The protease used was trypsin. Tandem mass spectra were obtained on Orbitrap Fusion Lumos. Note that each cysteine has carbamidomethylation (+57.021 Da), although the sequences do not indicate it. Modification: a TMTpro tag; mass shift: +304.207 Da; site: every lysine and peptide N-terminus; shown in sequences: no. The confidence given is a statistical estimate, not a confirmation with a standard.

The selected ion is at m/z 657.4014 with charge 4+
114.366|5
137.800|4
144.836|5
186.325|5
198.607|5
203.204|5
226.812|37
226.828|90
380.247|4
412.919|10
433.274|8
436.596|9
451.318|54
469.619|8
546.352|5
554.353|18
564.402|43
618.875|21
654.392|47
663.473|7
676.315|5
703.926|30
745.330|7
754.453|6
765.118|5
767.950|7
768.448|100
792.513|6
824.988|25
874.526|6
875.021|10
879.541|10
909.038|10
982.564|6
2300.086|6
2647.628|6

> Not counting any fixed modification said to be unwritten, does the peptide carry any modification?
No, none to report.

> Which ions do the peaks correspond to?
* 451.318 = y1+
* 564.402 = y2+
* 663.473 = y3+
* 792.513 = y4+
* 879.541 = y5+
* 433.274 = b1+
* 546.352 = b2+
* 554.353 = b4++
* 618.875 = b5++
* 654.392 = b6++
* 703.926 = b7++
* 768.448 = b8++
* 824.988 = b9++
* 874.526 = b10++
* 982.564 = b12++
* 909.038 = b11-H2O++
* 875.021 = b10++ iso1

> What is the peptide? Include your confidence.
QIEKEAVEIVSEVLK
Chance of being right: 0.99

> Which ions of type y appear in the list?
y1, y2, y3, y4 and y5.

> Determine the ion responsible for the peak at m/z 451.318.
m/z 451.318: y1+, the last residue (K), charge 1+.

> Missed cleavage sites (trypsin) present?
The enzyme failed to cut after K4, giving a count of 1.

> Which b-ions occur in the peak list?
b1, b2, b4, b5, b6, b7, b8, b9, b10 and b12.